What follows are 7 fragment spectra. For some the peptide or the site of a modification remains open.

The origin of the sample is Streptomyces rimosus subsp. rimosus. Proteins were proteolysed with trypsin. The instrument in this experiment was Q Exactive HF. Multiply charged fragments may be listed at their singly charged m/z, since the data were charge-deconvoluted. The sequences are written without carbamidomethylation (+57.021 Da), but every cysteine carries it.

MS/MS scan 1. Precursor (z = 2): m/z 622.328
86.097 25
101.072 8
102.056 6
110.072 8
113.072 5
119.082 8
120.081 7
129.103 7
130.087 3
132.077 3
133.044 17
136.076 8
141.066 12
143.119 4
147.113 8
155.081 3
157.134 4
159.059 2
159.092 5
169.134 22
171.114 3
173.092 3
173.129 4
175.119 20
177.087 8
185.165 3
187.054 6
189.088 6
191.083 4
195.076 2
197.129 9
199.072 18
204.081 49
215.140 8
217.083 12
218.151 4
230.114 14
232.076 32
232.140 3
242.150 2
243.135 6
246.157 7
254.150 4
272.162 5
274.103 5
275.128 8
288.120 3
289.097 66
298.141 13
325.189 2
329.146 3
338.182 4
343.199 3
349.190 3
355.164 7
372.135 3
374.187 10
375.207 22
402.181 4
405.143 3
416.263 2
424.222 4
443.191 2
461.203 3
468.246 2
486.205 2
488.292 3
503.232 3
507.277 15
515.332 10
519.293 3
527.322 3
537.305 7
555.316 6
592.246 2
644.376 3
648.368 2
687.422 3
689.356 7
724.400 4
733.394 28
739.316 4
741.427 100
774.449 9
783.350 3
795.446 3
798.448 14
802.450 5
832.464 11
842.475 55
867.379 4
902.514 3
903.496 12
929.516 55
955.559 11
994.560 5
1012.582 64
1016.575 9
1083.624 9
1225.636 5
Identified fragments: 175.119 (y1 +R), 515.332 (y4 +QLV), 644.376 (y5 +E), 741.427 (y6 +P), 842.475 (y7 +T), 955.559 (y8 +L), 1012.582 (y9 +G), 1083.624 (y10 +A), 232.076 (b2 +CA), 289.097 (b3 +G), 402.181 (b4 +L), 503.232 (b5 +T), 724.400 (y6-NH3), 133.044 (a1), 204.081 (a2), 374.187 (a4), 143.119 (GL-CO internal), 171.114 (GL internal), 197.129 (LT-H2O internal), 215.140 (LT internal), 242.150 (QL internal), 254.150 (GLT-H2O internal), 272.162 (GLT internal), 343.199 (AGLT internal), 355.164 (PEQ internal), 468.246 (PEQL internal), 86.097 (Imm-L/I), 101.072 (Imm-Q), 102.056 (Imm-E)
Best hit: CAGLTPEQLVR (99%)
Modified residues: only the fixed ones
Theoretical neutral mass: 1242.6391 Da
Intensity explained: 52%

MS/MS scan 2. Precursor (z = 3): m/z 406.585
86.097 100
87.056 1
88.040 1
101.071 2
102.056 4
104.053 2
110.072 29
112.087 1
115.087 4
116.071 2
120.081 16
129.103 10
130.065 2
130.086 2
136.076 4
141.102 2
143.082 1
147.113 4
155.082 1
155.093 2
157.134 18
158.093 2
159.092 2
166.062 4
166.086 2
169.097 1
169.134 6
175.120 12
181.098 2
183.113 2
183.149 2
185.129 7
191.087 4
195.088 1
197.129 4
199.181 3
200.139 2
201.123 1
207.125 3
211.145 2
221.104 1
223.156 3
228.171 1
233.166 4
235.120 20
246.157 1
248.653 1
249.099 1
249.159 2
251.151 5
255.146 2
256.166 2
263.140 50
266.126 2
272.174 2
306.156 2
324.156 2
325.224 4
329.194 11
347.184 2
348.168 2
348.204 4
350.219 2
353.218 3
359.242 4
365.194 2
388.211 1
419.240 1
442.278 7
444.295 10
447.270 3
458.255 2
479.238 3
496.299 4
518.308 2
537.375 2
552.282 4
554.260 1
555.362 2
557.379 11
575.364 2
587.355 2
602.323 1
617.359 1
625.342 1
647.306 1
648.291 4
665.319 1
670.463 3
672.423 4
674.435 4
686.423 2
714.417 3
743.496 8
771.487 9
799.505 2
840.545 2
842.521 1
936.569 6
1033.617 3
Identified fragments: 166.086 (y1 +F), 263.140 (y2 +P), 587.355 (y5 +KPV), 686.423 (y6 +V), 799.505 (y7 +L), 936.569 (y8 +H), 1033.617 (y9 +P), 185.129 (b2 +LA), 419.240 (b4 +PH), 157.134 (a2), 141.102 (AP-CO internal), 169.097 (AP internal), 169.134 (PV-CO internal), 197.129 (PV internal), 207.125 (PH-CO internal), 223.156 (HL-CO internal), 228.171 (VK internal), 235.120 (PH internal), 251.151 (HL internal), 306.156 (APH internal), 325.224 (VKP internal), 348.204 (PHL internal), 350.219 (HLV internal), 447.270 (PHLV internal), 575.364 (PHLVK internal), 672.423 (PHLVKP internal), 86.097 (Imm-L/I), 110.072 (Imm-H), 120.081 (Imm-F)
Best hit: LAPHLVKPVPF (99%)
Modified residues: none
Theoretical neutral mass: 1216.7332 Da
Intensity explained: 59%

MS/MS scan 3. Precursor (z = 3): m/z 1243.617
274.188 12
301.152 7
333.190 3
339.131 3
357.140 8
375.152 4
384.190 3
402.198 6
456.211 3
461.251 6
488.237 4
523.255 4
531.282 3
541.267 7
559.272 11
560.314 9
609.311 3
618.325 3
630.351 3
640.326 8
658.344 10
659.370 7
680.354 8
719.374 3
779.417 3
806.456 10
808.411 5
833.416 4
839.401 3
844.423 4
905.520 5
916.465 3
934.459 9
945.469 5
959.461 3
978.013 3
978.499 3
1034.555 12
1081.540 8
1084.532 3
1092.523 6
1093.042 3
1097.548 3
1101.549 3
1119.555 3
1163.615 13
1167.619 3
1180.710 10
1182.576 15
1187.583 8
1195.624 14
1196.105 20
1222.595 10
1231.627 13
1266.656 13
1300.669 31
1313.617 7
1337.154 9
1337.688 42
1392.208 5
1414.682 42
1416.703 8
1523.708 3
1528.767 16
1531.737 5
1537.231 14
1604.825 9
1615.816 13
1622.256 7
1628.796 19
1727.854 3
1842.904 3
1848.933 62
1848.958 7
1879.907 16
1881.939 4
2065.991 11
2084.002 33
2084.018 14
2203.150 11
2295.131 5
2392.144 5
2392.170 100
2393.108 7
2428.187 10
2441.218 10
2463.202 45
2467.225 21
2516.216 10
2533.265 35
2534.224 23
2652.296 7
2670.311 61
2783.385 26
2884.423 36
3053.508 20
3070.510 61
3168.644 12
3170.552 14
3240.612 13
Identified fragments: 333.190 (y3 +TGR), 461.251 (y4 +Q), 560.314 (y5 +V), 806.456 (y7 +FV), 905.520 (y8 +V), 1034.555 (y9 +E), 1163.615 (y10 +E), 1300.669 (y11 +H), 1414.682 (y12 +N), 1848.933 (y16), 1196.105 (y22++), 1231.627 (y23++ +A), 2533.265 (y24 +A), 2670.311 (y25 +H), 2783.385 (y26 +L), 1392.208 (y26++), 2884.423 (y27 +T), 3070.510 (y28 +W), 3240.612 (y30 +AV), 375.152 (b4), 488.237 (b5 +L), 559.272 (b6 +A), 658.344 (b7 +V), 844.423 (b8 +W), 945.469 (b9 +T), 1195.624 (b11 +LH), 1266.656 (b12 +A), 1337.688 (b13 +A), 1879.907 (b19), 2428.187 (b24), 916.465 (y16-NH3++), 1187.583 (y22-NH3++), 1222.595 (y23-H2O++), 2516.216 (y24-NH3), 2652.296 (y25-H2O), 3053.508 (y28-NH3), 357.140 (b4-H2O), 541.267 (b6-H2O), 640.326 (b7-H2O), 1416.703 (b14-H2O), 531.282 (a6), 630.351 (a7), 1167.619 (a11)
Best hit: GSTELAVWTLHAAPGATSEPHSLNHEEVFVVQTGR isolated at M+1 (80%) / GSTELAVWTLHAAPGATSEPHSLN(+0.98)HEEVFVVQTGR (10%)
A deamidated peptide is hard to tell from a heavier isotope of the unmodified one.

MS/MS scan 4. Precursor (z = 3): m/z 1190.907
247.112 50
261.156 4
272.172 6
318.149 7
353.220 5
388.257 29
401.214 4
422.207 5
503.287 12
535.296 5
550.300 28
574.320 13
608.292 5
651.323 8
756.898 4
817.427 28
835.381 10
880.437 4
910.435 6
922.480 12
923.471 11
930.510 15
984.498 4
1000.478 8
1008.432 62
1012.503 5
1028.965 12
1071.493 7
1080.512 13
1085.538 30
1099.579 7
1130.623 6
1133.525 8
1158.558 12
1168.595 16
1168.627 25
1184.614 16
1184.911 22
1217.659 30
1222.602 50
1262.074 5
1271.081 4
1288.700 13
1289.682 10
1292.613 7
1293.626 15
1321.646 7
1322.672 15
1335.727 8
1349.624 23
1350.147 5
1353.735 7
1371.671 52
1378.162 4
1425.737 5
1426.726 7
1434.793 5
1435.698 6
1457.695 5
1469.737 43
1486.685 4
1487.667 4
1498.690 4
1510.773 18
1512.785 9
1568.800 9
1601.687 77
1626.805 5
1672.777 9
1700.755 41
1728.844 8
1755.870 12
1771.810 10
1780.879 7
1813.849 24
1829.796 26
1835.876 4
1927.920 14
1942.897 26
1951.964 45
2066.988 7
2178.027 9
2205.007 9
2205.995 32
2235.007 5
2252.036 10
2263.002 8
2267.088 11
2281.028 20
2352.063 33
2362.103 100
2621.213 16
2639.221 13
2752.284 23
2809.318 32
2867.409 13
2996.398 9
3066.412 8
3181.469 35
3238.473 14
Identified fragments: 388.257 (y4), 503.287 (y5 +D), 574.320 (y6 +A), 817.427 (y8 +GW), 930.510 (y9 +L), 1130.623 (y11 +TV), 1217.659 (y12 +S), 1288.700 (y13 +A), 1425.737 (y14 +H), 1512.785 (y15 +S), 756.898 (y15++), 1626.805 (y16 +N), 1755.870 (y17 +E), 1133.525 (b11), 1349.624 (b13 +SE), 1486.685 (b14 +H), 1601.687 (b15 +D), 1700.755 (b16 +V), 1813.849 (b17 +I), 1942.897 (b18 +E), 1028.965 (b19++ +N), 2281.028 (b21 +SH), 2352.063 (b22 +A), 2639.221 (b25 +STV), 2752.284 (b26 +L), 2809.318 (b27 +G), 3066.412 (b29 +WA), 3181.469 (b30 +D), 3238.473 (b31 +G), 2263.002 (b21-H2O), 1262.074 (b24-NH3++), 2621.213 (b25-H2O), 318.149 (GYP internal)
Best hit: GGLSGYPSREESEHDVIENSHASTVLGWADGLAK isolated at M+2 (99%)
Modified residues: none
Theoretical neutral mass: 3567.6866 Da
Intensity explained: 38%

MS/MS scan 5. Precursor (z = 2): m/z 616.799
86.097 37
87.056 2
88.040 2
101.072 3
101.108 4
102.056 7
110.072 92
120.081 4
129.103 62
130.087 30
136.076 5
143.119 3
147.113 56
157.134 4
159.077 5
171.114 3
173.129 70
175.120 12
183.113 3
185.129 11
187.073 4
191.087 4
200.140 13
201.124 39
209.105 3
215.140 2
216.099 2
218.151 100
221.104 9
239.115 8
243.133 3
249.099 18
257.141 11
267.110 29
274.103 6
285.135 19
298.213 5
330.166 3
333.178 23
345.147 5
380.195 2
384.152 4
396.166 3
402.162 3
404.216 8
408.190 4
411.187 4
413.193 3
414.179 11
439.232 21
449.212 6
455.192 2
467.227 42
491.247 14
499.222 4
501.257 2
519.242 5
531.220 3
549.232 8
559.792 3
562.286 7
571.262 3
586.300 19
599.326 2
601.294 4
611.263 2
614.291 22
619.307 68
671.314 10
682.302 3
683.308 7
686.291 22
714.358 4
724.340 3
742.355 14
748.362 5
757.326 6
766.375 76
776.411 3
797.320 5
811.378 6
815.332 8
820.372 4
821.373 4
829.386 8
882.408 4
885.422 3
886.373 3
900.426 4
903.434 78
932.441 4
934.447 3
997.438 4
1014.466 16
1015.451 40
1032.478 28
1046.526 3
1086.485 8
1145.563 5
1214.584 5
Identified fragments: 147.113 (y1 +K), 218.151 (y2 +A), 333.178 (y3 +D), 404.216 (y4 +A), 491.247 (y5 +S), 562.286 (y6 +A), 619.307 (y7 +G), 766.375 (y8 +F), 903.434 (y9 +H), 1032.478 (y10 +E), 1145.563 (y11 +L), 201.124 (b2 +SL), 330.166 (b3 +E), 467.227 (b4 +H), 614.291 (b5 +F), 671.314 (b6 +G), 742.355 (b7 +A), 829.386 (b8 +S), 900.426 (b9 +A), 1015.451 (b10 +D), 1086.485 (b11 +A), 129.103 (y1-H2O), 130.087 (y1-NH3), 200.140 (y2-H2O), 601.294 (y7-H2O), 748.362 (y8-H2O), 885.422 (y9-H2O), 1014.466 (y10-H2O), 183.113 (b2-H2O), 449.212 (b4-H2O), 724.340 (b7-H2O), 811.378 (b8-H2O), 882.408 (b9-H2O), 997.438 (b10-H2O), 499.222 (b10-H2O++), 173.129 (a2), 439.232 (a4), 586.300 (a5), 714.358 (a7), 159.077 (AS internal), 187.073 (AD internal), 215.140 (LE-CO internal), 216.099 (GAS internal), 239.115 (EH-CO internal), 243.133 (LE internal), 249.099 (EH-H2O internal), 257.141 (HF-CO internal), 267.110 (EH internal), 274.103 (SAD internal), 285.135 (HF internal), 380.195 (LEH internal), 396.166 (EHF-H2O internal), 413.193 (HFGA internal), 414.179 (EHF internal), 86.097 (Imm-L/I), 88.040 (Imm-D), 101.108 (Imm-K), 102.056 (Imm-E), 110.072 (Imm-H), 120.081 (Imm-F)
Best hit: SLEHFGASADAK (99%)
Modified residues: none
Theoretical neutral mass: 1231.5833 Da
Intensity explained: 86%

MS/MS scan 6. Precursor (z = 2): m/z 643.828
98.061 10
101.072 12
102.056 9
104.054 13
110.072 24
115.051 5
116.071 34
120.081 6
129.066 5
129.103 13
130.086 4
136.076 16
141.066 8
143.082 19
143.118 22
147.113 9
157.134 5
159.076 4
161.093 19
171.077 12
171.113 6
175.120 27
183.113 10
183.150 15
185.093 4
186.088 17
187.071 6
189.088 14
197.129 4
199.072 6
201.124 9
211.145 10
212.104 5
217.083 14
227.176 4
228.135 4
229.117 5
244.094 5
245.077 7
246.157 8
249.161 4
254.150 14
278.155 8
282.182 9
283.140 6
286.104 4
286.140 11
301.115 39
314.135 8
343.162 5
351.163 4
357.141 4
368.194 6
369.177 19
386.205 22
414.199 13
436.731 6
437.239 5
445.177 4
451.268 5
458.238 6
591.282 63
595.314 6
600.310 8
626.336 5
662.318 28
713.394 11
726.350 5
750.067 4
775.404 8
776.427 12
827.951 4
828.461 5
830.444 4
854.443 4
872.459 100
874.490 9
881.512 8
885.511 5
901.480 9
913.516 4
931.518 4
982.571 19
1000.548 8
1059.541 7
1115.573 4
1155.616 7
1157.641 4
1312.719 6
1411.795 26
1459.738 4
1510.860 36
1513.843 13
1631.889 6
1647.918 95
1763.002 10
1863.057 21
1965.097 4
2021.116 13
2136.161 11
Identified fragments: 147.113 (y1 +K), 278.155 (y2 +M), 591.282 (y5 +PSE), 662.318 (y6 +A), 775.404 (y7 +L), 872.459 (y8 +P), 436.731 (y8++), 115.051 (b2 +GG), 186.088 (b3 +A), 301.115 (b4 +D), 414.199 (b5 +L), 129.103 (y1-H2O), 130.086 (y1-NH3), 854.443 (y8-H2O), 386.205 (a5), 244.094 (GAD internal), 282.182 (PLA internal), 314.135 (PSE internal), 445.177 (PSEM internal), 595.314 (PLAPSE internal), 102.056 (Imm-E), 104.054 (Imm-M)
Best hit: GGADLPLAPSEMK isolated at M+1 (99%)
Modified residues: none
Theoretical neutral mass: 1284.6384 Da
Intensity explained: 32%

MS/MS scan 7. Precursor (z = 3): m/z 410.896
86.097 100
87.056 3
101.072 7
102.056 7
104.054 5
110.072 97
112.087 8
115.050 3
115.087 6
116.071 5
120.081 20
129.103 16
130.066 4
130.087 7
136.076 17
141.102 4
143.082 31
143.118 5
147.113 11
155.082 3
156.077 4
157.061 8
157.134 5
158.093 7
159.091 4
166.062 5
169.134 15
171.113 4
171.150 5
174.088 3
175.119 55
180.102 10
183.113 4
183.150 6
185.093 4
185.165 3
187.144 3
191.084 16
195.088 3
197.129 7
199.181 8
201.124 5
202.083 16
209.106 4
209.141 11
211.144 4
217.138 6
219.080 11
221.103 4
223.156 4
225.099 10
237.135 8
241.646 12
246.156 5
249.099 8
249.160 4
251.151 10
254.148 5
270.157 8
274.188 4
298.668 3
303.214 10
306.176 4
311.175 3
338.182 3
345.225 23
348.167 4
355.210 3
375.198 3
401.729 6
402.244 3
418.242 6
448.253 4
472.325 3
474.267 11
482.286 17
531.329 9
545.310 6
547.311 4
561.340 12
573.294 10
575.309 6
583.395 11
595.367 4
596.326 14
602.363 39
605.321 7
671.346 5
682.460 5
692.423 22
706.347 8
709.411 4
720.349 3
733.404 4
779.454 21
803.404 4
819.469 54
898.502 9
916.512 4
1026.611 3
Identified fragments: 175.119 (y1 +R), 274.188 (y2 +V), 345.225 (y3 +A), 482.286 (y4 +H), 241.646 (y4++), 595.367 (y5 +L), 692.423 (y6 +P), 779.454 (y7 +S), 916.512 (y8 +H), 306.176 (y8+++), 202.083 (b2 +SN), 375.198 (b7++), 158.093 (y1-NH3), 898.502 (y8-H2O), 174.088 (a2), 338.182 (LHS internal), 86.097 (Imm-L/I), 87.056 (Imm-N), 110.072 (Imm-H), 112.087 (Imm-R-NH3)
Best hit: SNLHSPLHAVR (99%)
Modified residues: none
Theoretical neutral mass: 1229.6629 Da
Intensity explained: 39%